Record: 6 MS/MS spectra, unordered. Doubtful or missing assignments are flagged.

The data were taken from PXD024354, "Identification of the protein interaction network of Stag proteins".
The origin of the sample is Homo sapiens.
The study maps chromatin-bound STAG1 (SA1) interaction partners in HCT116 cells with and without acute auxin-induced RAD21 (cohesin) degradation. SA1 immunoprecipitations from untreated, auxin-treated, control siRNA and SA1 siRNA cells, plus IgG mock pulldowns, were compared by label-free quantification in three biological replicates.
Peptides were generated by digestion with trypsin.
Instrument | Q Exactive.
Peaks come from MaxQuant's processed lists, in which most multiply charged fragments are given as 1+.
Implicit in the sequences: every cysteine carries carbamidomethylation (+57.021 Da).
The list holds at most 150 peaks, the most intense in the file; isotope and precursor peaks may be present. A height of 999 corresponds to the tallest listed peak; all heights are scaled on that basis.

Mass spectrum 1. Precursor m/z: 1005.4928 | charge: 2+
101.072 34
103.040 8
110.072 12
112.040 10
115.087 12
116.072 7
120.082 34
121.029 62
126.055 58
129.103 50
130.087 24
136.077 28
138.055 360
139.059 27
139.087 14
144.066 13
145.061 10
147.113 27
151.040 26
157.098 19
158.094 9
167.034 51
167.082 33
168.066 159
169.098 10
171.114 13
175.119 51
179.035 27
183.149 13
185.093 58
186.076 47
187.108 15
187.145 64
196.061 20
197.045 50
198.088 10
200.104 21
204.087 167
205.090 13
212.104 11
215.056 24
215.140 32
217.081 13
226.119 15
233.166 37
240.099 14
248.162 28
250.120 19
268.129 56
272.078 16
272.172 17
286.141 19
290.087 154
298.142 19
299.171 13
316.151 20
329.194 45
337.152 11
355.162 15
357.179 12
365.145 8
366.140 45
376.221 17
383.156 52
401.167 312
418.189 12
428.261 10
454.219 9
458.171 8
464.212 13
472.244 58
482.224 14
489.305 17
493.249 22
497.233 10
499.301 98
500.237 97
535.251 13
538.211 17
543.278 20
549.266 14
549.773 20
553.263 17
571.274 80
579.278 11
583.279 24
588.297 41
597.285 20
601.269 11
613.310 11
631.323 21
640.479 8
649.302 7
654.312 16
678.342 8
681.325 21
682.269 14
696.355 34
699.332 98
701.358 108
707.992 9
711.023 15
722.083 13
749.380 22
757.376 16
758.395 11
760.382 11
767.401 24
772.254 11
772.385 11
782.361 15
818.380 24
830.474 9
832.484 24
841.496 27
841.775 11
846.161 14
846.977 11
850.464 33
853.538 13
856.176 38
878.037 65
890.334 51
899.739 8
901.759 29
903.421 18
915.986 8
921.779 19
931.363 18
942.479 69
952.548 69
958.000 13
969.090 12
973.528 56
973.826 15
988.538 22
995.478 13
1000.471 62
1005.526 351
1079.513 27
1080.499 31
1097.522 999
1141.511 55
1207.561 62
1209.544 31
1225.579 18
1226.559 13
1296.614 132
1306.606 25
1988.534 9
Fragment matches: 101.072 is immonium Q, 158.094 is y1-17, 175.119 is y1, 187.145 is a2, 215.140 is b2, 268.129 is internal PST-18, 272.172 is y2, 286.141 is internal PST, 298.142 is internal TDV-18, 299.171 is internal VAQ, 316.151 is internal TDV, 329.194 is y3, 401.167 is internal PSTD, 428.261 is y4, 499.301 is y5, 500.237 is internal PSTDV, 549.266 is y11^2+, 571.274 is internal PSTDVA, 597.285 is b6-18, 696.355 is b7-18, 701.358 is y7, 767.401 is b8-18, 903.421 is y9, 1000.471 is y10, 1079.513 is y11-18, 1080.499 is y11-17, 1097.522 is y11, 1207.561 is y12-18, 1225.579 is y12, 1296.614 is y13
Putative IDs:
1) TLPSTDVAQPPSDSDAVGPR	0.99

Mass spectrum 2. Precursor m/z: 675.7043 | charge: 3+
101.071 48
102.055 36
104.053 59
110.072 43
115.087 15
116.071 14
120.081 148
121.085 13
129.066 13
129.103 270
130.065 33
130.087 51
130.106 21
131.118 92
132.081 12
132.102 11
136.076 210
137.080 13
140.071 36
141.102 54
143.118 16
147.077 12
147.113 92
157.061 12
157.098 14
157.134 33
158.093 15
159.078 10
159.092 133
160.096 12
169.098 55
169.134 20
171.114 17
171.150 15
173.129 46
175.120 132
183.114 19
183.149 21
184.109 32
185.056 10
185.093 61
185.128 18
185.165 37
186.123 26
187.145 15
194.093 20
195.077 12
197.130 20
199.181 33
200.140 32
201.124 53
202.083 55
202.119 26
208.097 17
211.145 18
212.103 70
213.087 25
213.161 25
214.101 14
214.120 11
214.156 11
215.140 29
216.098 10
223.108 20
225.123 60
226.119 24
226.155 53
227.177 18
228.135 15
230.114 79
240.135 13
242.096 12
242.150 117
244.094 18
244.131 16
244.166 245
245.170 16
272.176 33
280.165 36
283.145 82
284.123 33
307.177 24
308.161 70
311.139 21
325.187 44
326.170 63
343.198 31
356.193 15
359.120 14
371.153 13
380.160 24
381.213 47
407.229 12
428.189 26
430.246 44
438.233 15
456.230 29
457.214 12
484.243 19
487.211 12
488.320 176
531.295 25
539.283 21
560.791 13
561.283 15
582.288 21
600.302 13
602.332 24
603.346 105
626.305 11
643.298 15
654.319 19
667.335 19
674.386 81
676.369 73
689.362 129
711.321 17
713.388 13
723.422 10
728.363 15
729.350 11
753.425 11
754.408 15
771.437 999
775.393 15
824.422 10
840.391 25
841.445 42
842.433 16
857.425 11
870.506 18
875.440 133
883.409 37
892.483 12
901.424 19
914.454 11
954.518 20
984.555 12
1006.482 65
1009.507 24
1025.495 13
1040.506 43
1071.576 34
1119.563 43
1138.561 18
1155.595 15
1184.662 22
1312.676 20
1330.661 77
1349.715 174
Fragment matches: 101.071 is immonium Q, 102.055 is immonium E, 158.093 is y1-17, 175.120 is y1, 214.156 is a2, 225.123 is b2-17, 242.150 is b2, 284.123 is internal PAD, 356.193 is b3, 359.120 is internal NED, 484.243 is internal PADSL, 488.320 is y4, 603.346 is y5, 728.363 is b6, 753.425 is y7-18, 754.408 is y7-17, 771.437 is y7, 824.422 is b7-17, 841.445 is b7, 870.506 is y8, 892.483 is y16^2+, 954.518 is b8, 984.555 is y9, 1071.576 is y10, 1155.595 is b10, 1184.662 is y11
Putative IDs:
1) LQNEDKIISNVPADSLIR	0.90

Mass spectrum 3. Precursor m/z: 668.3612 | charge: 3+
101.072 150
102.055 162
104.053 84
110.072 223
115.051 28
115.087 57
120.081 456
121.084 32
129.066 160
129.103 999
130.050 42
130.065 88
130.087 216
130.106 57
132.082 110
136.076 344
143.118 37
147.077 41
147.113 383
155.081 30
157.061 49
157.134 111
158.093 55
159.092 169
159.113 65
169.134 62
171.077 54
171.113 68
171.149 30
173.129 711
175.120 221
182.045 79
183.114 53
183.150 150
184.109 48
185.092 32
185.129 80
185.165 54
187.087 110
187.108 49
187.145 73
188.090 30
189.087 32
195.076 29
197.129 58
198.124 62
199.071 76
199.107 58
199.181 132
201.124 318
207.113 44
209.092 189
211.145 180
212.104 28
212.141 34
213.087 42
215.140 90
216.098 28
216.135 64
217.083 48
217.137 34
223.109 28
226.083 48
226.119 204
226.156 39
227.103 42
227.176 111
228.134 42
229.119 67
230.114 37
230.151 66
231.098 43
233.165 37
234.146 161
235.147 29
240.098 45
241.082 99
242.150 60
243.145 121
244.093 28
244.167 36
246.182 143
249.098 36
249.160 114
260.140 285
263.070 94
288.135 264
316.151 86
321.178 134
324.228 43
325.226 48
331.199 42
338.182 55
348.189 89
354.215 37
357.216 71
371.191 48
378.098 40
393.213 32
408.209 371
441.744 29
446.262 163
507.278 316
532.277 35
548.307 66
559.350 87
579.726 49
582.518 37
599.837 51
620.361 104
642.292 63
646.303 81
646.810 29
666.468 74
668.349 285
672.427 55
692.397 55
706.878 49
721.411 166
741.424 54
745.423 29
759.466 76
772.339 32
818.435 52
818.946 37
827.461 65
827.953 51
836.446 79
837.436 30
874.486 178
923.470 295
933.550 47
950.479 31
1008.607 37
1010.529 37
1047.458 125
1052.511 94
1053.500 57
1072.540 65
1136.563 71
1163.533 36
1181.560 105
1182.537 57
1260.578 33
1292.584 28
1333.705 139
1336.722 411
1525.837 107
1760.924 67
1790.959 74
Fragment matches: 101.072 is immonium Q, 102.055 is immonium E, 129.103 is y1-18, 130.087 is y1-17, 147.113 is y1, 216.135 is y2-18, 226.119 is b2-17, 234.146 is y2, 235.147 is y2 isotope, 243.145 is b2, 321.178 is y3, 324.228 is internal PLI, 354.215 is b3-17, 371.191 is internal IQE, 408.209 is y4, 507.278 is y5, 620.361 is y6, 646.303 is y12-18^2+, 646.810 is y12-18^2+ isotope, 721.411 is y7, 818.435 is y8-18, 836.446 is y8, 923.470 is y9, 933.550 is b8-18, 1052.511 is y10, 1163.533 is y11-18, 1181.560 is y11, 1292.584 is y12-17, 1760.924 is y16
Putative IDs:
1) NKKPLIQEESDTIVSSSK	0.99

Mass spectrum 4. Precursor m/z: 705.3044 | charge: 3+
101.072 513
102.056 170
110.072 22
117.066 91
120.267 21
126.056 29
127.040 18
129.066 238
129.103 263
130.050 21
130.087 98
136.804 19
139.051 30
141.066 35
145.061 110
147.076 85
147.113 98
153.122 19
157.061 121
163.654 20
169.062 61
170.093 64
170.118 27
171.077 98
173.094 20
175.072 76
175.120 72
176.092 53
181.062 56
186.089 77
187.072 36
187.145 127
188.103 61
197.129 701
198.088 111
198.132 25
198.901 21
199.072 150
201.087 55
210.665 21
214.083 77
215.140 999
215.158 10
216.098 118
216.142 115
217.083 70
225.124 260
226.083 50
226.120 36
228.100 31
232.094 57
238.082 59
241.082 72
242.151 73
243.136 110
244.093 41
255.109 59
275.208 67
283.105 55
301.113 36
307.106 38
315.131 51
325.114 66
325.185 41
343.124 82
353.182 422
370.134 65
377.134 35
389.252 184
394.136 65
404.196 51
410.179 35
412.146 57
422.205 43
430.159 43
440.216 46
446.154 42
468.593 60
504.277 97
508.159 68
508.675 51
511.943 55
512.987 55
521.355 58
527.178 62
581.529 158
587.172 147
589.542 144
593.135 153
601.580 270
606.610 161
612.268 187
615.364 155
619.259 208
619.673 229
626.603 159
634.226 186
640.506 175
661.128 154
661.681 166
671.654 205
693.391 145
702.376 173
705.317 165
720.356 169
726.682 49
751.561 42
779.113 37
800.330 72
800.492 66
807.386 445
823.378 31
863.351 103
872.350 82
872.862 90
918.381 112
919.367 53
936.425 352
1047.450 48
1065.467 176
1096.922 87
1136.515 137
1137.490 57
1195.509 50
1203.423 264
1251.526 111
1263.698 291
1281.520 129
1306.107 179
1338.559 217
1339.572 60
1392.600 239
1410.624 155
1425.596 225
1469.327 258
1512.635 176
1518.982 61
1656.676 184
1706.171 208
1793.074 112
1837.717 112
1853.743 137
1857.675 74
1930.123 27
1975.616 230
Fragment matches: 101.072 is immonium Q, 102.056 is a1, 129.103 is y1-18, 130.087 is y1-17, 147.113 is y1, 214.083 is internal SGS-18, 215.140 is a2, 216.142 is a2 isotope, 225.124 is b2-18, 232.094 is internal SGS, 243.136 is b2, 275.208 is y2, 353.182 is b3-18, 389.252 is y3, 404.196 is y7^2+, 440.216 is b4-18, 446.154 is internal SEDN, 504.277 is y4, 720.356 is y6, 800.330 is y15^2+, 807.386 is y7, 863.351 is y17-18^2+, 872.350 is y17^2+, 936.425 is y8, 1047.450 is y9-18, 1065.467 is y9, 1136.515 is y10, 1251.526 is y11, 1338.559 is y12, 1339.572 is y12 isotope, 1425.596 is y13, 1512.635 is y14, 1656.676 is y16, 1853.743 is y18-18
Putative IDs:
1) EIQSGSSSSDAEESSEDNKK	0.99

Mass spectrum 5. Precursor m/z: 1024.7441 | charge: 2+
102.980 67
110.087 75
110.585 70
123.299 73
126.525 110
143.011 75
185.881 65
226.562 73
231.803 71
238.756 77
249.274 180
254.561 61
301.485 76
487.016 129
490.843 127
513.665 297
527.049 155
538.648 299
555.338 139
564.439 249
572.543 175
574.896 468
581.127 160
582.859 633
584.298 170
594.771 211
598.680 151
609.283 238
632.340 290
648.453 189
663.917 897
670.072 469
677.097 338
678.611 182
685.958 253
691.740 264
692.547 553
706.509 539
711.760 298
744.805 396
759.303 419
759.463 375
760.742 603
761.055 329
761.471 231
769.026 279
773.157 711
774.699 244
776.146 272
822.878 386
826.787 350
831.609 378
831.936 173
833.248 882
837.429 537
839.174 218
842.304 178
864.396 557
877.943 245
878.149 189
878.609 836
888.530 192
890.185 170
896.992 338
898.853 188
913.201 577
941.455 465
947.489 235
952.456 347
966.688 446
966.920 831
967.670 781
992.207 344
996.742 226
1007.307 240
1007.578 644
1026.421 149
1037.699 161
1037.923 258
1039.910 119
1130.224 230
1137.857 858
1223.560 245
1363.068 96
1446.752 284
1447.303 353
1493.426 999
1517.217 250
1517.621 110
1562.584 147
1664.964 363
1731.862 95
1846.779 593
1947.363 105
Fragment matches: none made
Putative IDs: no confident match

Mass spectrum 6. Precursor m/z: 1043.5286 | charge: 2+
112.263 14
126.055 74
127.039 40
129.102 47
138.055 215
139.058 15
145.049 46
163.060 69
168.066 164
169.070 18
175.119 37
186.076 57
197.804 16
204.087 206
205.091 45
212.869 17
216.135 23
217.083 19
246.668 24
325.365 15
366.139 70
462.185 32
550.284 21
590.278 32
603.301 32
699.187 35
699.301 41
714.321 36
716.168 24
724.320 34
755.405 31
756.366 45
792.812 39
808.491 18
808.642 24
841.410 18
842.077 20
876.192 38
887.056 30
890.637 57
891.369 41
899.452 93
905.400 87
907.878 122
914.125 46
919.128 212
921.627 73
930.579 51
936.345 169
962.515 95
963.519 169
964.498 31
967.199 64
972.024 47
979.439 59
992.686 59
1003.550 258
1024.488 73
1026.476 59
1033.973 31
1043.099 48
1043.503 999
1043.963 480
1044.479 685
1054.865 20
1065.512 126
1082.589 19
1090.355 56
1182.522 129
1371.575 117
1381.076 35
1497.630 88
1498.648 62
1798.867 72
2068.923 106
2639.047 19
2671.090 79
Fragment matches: none made
Putative IDs: unidentified